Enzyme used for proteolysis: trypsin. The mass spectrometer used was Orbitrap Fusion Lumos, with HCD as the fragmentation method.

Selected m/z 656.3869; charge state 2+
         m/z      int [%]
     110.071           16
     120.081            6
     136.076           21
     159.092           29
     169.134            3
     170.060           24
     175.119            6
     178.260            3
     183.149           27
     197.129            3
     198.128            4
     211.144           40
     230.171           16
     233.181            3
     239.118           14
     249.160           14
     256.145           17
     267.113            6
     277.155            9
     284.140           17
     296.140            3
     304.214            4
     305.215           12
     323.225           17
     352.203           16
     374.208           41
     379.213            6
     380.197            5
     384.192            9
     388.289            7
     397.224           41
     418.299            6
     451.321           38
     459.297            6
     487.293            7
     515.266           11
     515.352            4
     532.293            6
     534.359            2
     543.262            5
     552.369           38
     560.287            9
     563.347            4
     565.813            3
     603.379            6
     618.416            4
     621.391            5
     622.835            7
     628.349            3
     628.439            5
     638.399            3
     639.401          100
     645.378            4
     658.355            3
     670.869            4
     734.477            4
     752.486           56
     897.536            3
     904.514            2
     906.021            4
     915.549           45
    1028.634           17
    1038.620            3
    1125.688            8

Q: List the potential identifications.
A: WPLYLSTK(+304.21)
Confidence in the match: very high

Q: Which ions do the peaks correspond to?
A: 451.321 y1 | 552.369 y2 | 639.401 y3 | 752.486 y4 | 915.549 y5 | 1028.634 y6 | 1125.688 y7 | 563.347 y7++ | 284.140 b2 | 397.224 b3 | 560.287 b4 | 534.359 y2-H2O | 621.391 y3-H2O | 734.477 y4-H2O | 897.536 y5-H2O | 379.213 b3-H2O | 256.145 a2 | 532.293 a4 | 183.149 internal-PL-CO | 211.144 internal-PL | 249.160 internal-LY-CO | 277.155 internal-LY | 374.208 internal-PLY | 487.293 internal-PLYL | 136.076 Imm-Y | 159.092 Imm-W | 305.215 intact tag

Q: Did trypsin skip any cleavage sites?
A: Missed sites: 0.